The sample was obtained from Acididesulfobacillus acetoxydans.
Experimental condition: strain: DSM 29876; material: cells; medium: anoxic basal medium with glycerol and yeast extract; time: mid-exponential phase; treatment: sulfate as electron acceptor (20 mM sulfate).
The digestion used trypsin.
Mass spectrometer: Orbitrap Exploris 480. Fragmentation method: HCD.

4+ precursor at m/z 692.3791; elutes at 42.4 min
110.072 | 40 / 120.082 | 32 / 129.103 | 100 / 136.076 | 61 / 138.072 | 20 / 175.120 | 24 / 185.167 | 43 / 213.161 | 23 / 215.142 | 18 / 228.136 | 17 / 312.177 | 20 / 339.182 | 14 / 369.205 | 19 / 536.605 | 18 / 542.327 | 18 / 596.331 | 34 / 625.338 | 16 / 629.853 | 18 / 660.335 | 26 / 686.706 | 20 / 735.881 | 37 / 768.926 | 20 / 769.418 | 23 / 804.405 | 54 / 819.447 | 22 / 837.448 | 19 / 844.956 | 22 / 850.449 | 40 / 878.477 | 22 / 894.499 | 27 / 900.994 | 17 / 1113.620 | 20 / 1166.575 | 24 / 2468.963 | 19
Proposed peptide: LVLDTLVDPTYGVMQNLGQIGAVGHR
Confidence: highly likely
Also possible: none in contention
Formula: C122H200N34O37S
Mass error: +12.2 ppm
Intensity explained: 42%
Protein: Acetate kinase (ackA, A0A8S0Y446)
Species: Acididesulfobacillus acetoxydans
Measured neutral mass: 2765.487 Da
Fragment assignments: [(110.072, "imm H"), (136.076, "imm Y"), (175.120, "y1"), (185.167, "a2"), (213.161, "b2"), (228.136, "internal-GAV"), (312.177, "y2"), (369.205, "y3"), (542.327, "b5"), (596.331, "y6"), (625.338, "y12++"), (768.926, "y15++"), (850.449, "y16++"), (894.499, "y9")]